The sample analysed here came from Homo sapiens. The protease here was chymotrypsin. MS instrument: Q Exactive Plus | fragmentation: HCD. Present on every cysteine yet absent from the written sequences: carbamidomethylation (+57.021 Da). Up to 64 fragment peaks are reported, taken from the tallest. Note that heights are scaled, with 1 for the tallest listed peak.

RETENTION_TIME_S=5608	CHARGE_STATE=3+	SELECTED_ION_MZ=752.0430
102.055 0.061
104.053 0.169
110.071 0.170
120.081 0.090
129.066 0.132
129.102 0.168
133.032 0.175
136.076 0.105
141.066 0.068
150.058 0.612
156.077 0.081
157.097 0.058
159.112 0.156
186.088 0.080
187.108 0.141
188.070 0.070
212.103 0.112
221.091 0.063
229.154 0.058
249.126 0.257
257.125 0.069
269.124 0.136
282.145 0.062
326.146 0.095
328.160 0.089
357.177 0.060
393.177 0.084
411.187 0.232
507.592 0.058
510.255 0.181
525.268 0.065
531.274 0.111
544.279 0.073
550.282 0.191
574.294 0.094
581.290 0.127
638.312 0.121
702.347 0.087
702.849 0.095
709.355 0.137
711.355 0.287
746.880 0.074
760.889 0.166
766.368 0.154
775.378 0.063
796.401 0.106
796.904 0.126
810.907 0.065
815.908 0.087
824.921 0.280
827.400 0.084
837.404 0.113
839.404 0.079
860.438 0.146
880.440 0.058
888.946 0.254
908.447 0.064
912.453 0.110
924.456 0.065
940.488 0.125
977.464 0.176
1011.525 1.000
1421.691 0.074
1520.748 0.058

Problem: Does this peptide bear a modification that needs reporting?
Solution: No, none to report.

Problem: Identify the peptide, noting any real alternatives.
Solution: VGDGYVVHLAPPSEVAGAGAASVM (prob. 0.99)

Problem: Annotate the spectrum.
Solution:
* 1011.525 = b10
* 150.058 = y1
* 711.355 = b14++
* 824.921 = b17++
* 249.126 = y2
* 888.946 = b19++
* 411.187 = int. PPSE
* 510.255 = int. PPSEV
* 110.071 = immonium H
* 104.053 = immonium M
* 129.102 = a2
* 760.889 = b15++
* 159.112 = int. SV-CO
* 860.438 = b18++
* 187.108 = int. SV
* 129.066 = int. AG
* 581.290 = int. PPSEVA
* 796.904 = b16++ iso1
* 940.488 = b9
* 796.401 = b16++
* 136.076 = immonium Y
* 702.849 = b14-H2O++ iso1
* 702.347 = b14-H2O++
* 815.908 = b17-H2O++
* 827.400 = b8
* 186.088 = int. GAG
* 1421.691 = b14
* 257.125 = int. AGAG
* 924.456 = b20++
* 221.091 = int. GY
* 282.145 = int. PPS
* 102.055 = immonium E
* 357.177 = int. EVAG
* 157.097 = b2

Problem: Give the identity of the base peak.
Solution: Ion b10 is the peak at m/z 1011.525: the first 10 residues (VGDGYVVHLA), charge 1+.

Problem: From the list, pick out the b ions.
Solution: b2, b8, b9, b10, b14, b15, b16, b17, b18, b19 and b20.

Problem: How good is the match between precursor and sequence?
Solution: Theoretical m/z = 752.0439, thus error = -1.2 ppm.